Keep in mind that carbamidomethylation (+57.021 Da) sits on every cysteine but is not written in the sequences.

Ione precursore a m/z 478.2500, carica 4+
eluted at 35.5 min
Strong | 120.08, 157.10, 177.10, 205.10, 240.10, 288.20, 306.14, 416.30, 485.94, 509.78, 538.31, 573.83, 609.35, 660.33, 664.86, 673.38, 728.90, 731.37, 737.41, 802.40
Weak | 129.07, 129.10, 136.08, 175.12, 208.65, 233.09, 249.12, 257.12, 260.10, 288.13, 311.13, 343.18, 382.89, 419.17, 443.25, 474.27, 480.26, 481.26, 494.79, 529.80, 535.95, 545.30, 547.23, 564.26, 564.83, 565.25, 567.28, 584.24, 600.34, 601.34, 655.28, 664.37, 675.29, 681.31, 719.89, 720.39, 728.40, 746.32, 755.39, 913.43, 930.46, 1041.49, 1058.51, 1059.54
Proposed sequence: GFTMQQAASLRTSDLRK (0.99)
Mods: none
Molecular formula: C80H136N26O26S
Calculated monoisotopic mass: 1908.9840 Da
Explained intensity: 68%
Bonds covered: 9 of 16
Protein: Retinaldehyde-binding protein 1 (RLBP1, P12271)
Protein positions: 206-222
Taxon: Homo sapiens
Interpreted peaks: 120.08 immonium F; 129.10 y1-H2O+; 177.10 a2+; 205.10 b2+; 208.65 y3++; 233.09 internal TM; 249.12 internal FT; 257.12 internal QQ; 260.10 internal MQ; 288.13 b3-H2O+; 306.14 b3+; 382.89 y10+++; 416.30 y3+; 419.17 b4-H2O+; 494.79 y8++; 529.80 y9-NH3++; 538.31 y9++; 547.23 b5-H2O+; 564.83 y10-H2O++; 565.25 b5+; 573.83 y10++; 609.35 y11++; 664.37 y12-H2O++; 664.86 y12-NH3++; 673.38 y12++; 675.29 b6-H2O+; 728.40 y13-H2O++; 728.90 y13-NH3++; 737.41 y13++; 746.32 b7-H2O+

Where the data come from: The sample derives from Homo sapiens. Digestion of the proteins employed trypsin. These are HCD spectra.